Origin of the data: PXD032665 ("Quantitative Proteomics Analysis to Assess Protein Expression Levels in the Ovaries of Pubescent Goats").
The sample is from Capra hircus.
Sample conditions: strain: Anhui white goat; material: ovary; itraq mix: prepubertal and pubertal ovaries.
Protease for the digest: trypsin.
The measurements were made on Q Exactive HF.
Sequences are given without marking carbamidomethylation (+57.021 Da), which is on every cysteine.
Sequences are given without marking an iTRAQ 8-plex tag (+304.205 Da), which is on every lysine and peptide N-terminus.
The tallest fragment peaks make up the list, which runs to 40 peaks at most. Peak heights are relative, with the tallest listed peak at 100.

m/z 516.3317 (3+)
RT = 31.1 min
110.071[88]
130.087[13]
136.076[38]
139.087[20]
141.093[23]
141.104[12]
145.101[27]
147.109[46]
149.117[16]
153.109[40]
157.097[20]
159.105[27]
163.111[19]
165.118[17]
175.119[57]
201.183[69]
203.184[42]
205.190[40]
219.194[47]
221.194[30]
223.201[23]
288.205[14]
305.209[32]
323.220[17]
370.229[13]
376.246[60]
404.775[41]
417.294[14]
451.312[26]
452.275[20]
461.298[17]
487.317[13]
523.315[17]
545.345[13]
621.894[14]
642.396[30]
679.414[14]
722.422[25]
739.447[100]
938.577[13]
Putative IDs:
1. AKPPLGSLR [99%]
Molecular formula: C56[13C]14H123N19[15N]2O17 | Error: -5.4 ppm | Intensity explained: 30% | Bond coverage: 6 of 8 | Neutral mass: 1545.973 Da | Cleavage: one end was not made by the enzyme
Peaks accounted for: y1+ at 175.119, y2+ at 288.205, y5+ at 545.345, y6+ at 642.396, y7+ at 739.447, y7++ at 370.229, b1+ at 376.246, b2++ at 404.775, y7-NH3+ at 722.422, b7-NH3++ at 621.894